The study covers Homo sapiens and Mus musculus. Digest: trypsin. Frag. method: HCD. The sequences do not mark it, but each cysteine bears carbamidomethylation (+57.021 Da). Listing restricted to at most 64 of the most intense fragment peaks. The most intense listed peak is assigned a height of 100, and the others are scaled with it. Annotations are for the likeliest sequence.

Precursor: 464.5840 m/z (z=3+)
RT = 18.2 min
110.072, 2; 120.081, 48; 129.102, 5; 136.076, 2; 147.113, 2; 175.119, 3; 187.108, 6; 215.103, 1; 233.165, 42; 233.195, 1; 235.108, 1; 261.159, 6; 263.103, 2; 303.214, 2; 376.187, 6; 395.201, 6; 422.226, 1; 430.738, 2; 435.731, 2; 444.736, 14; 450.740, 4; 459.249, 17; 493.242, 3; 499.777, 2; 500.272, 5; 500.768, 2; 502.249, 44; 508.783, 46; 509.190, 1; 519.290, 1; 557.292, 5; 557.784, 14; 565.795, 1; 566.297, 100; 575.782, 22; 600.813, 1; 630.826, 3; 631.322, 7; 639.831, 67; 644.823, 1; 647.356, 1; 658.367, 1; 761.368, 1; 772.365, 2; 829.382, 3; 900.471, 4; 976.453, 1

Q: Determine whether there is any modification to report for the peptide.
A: No reportable modification.

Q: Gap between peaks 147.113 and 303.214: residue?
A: The spacing comes out at 156.101. That corresponds to arginine (R), residue mass 156.101.

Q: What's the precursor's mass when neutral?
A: Computed: 1390.730 Da. Method: (m/z − 1.00728) × 3.

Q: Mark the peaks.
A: immonium F 120.081, y1-H2O+ 129.102, y1+ 147.113, internal-DV-CO 187.108, internal-DV 215.103, a2+ 233.165, internal-FD-CO 235.108, b2+ 261.159, internal-FD 263.103, y2+ 303.214, b3+ 376.187, y7-NH3++ 422.226, y7++ 430.738, y8-NH3++ 450.740, y8++ 459.249, y9-H2O++ 499.777, y9-NH3++ 500.272, y9++ 508.783, y4+ 519.290, y10-H2O++ 557.292, y10-NH3++ 557.784, y10++ 566.297, y11-H2O++ 630.826, y11-NH3++ 631.322, y11++ 639.831, y5-NH3+ 658.367, y8-NH3+ 900.471

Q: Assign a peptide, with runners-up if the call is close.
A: LFDVGGQRSERK [99%]

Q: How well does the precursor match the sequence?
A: The m/z calculates to 464.5845, so the error is -1.1 ppm.

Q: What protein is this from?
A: Guanine nucleotide-binding protein G(o) subunit alpha (GNAO1, P09471, Homo sapiens), residues 199 to 210; number of other genes with the same peptide: 1.

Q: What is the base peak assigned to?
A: The m/z 566.297 peak is y10++, meaning the last 10 residues (DVGGQRSERK), charge 2+.